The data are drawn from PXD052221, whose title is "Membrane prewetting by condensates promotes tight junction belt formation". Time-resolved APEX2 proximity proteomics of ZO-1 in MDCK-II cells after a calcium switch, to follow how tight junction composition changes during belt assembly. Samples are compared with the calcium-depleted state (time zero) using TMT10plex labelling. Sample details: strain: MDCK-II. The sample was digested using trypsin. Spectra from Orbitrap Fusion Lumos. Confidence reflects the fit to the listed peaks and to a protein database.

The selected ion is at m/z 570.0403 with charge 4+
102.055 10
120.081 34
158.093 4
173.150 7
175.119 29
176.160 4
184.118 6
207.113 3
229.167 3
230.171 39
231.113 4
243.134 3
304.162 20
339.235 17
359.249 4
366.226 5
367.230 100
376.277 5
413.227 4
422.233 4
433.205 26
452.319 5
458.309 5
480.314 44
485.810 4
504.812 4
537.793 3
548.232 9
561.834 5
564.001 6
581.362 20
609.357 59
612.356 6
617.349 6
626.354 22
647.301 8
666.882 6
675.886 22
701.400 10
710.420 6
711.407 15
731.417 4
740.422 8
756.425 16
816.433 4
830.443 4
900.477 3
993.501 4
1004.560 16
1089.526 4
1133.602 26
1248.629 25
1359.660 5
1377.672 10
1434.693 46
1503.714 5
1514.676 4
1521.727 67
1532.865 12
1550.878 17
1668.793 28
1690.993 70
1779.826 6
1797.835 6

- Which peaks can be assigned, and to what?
  y1 (175.12); y2 (304.16); y3 (433.21); y4 (548.23); y5 (647.30); y6 (1004.56); y7 (1133.60); y8 (1248.63); y9 (1377.67); y10 (1434.69); y11 (1521.73); y12 (1668.79); y13 (1797.84); b1 (367.23); b1++ (184.12); b2 (480.31); b3 (609.36); b4 (756.43); b5++ (422.23); b6 (900.48); y1-NH3 (158.09); y9-H2O (1359.66); y11-H2O (1503.71); y13-H2O (1779.83); b5-H2O++ (413.23); a1 (339.24); a2 (452.32); a3 (581.36); internal LE (243.13); internal DEK[TMT6plex]V (701.40); imm(E) (102.06); imm(F) (120.08); intact tag (230.17)

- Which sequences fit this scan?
  [TMT6plex]-HLEFSGEDEK[TMT6plex]VDEER [99%]

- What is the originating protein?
  Utrophin (Q5JCF5), residues 1792 to 1806; it is shared, with other genes numbering 1.

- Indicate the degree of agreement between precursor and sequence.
  Computed m/z 570.0404, giving -0.2 ppm error.

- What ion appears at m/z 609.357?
  At m/z 609.357 the ion is b3, which denotes the first 3 residues (HLE), charge 1+.

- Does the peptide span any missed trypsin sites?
  1, on the C-terminal side of K10.